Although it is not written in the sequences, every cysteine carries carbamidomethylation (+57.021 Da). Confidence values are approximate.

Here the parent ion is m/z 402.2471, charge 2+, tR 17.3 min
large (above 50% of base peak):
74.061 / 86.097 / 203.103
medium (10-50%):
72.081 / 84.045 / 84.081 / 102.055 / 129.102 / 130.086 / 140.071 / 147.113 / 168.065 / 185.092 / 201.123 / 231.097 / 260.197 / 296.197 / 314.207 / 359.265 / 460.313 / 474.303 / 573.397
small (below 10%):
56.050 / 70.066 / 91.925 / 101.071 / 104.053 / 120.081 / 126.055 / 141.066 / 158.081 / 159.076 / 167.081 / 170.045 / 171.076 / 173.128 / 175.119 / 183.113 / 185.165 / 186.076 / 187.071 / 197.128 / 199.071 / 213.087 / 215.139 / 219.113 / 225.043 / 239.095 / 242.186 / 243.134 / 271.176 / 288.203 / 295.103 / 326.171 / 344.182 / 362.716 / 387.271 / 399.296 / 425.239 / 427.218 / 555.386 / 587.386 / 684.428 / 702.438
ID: TTLEIVK
Confidence: moderate, 75%
Runners-up: TTLEVIK - very weak, 15%
Two adjacent residues could be the other way round.
What each peak is under the best match: 72.081 is Imm-V; 74.061 is a1; 84.045 is Imm-E-H2O; 84.081 is Imm-K-NH3; 86.097 is Imm-L/I; 102.055 is Imm-E; 129.102 is y1-H2O; 130.086 is y1-NH3; 147.113 is y1; 185.092 is b2-H2O; 197.128 is int TL-H2O; 203.103 is b2; 215.139 is int TL; 243.134 is int LE; 326.171 is int TLE-H2O; 344.182 is int TLE; 359.265 is y3; 427.218 is b4-H2O; 684.428 is y6-H2O; 702.438 is y6

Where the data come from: Experimental condition: organism: SEM1b microbial consortium (Ruminiclostridium thermocellum, Coprothermobacter proteolyticus, Methanothermobacter thermautotrophicus and others); material: cells from culture; medium: spruce cellulose medium; time: 13 h. Proteolytic enzyme: trypsin. Fragment spectra were generated by HCD and measured on Q Exactive.